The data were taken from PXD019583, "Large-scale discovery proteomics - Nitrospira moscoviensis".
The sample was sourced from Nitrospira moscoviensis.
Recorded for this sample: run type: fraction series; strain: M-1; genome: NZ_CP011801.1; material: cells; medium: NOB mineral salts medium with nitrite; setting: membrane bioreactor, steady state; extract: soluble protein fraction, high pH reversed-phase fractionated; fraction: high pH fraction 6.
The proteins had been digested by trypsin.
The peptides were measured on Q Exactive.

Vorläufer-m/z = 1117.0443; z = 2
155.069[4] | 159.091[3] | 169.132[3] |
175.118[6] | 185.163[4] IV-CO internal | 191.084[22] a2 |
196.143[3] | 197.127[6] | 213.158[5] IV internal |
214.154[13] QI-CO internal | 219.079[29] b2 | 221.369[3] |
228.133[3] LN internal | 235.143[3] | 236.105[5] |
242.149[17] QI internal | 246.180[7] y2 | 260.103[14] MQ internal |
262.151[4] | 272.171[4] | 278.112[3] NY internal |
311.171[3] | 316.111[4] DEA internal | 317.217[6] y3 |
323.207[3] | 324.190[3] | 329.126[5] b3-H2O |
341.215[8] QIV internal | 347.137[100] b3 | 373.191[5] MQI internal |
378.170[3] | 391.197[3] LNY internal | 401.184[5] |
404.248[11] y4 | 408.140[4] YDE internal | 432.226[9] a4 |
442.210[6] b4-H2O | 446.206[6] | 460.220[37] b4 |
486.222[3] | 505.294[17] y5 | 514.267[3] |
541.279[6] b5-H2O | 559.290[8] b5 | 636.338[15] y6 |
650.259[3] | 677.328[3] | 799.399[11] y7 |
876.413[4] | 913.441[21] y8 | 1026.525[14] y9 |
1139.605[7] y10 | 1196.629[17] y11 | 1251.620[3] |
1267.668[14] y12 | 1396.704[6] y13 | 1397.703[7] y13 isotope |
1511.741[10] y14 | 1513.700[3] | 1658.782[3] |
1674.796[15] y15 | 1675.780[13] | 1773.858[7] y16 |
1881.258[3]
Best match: SMQIVYDEAGLLNYMTSAVK
Probability correct: 0.99
Other candidates: none
Elemental formula: C98H157N23O32S2; Calculated mass: 2232.0806 Da; Precursor error: -3.0 ppm; Explained intensity: 82%; From protein: Carbamoyl phosphate synthase large chain (carB, A0A0K2GFT3); Measured neutral mass: 2232.074 Da; Stretches of unproven order: S1-M2, V19-K20